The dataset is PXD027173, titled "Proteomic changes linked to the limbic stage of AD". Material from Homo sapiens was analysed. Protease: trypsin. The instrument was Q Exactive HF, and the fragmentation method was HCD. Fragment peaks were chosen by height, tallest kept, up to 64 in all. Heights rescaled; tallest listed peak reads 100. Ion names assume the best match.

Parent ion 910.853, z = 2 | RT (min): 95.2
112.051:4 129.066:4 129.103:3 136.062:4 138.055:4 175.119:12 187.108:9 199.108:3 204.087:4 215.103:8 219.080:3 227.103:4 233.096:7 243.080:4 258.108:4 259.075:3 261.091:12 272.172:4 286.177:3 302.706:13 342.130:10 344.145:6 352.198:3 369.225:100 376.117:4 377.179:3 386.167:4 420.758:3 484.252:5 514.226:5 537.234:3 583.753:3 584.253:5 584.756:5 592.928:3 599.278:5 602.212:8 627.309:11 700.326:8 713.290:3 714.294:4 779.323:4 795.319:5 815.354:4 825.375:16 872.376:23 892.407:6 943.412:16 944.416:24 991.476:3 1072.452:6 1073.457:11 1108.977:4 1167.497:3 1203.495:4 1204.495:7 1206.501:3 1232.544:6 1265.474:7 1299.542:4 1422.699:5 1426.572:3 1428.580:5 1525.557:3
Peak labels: y1 at 175.119 | y2 at 272.172 | y3 at 369.225 | y4 at 484.252 | y5 at 599.278 | y6 at 700.326 | y7 at 815.354 | y8 at 872.376 | y9 at 943.412 | y10 at 1072.452 | b2 at 227.103 | b3 at 342.130 | b5 at 602.212 | y3-NH3 at 352.198 | a2 at 199.108 | internal AG at 129.066 | internal ME-CO at 233.096 | internal ME-H2O at 243.080 | internal EAG at 258.108 | internal ME at 261.091 | internal EDM at 376.117
Candidate: PEDMEM(ox)EAGDTDDPPR
Confidence in the match: 0.65
Also possible: PEDM(ox)EMEAGDTDDPPR, probability 0.35
The site of the modification is ambiguous.
From protein: Ubiquitin carboxyl-terminal hydrolase 7 (USP7, Q93009)
Position in protein: 20-35
Species: Homo sapiens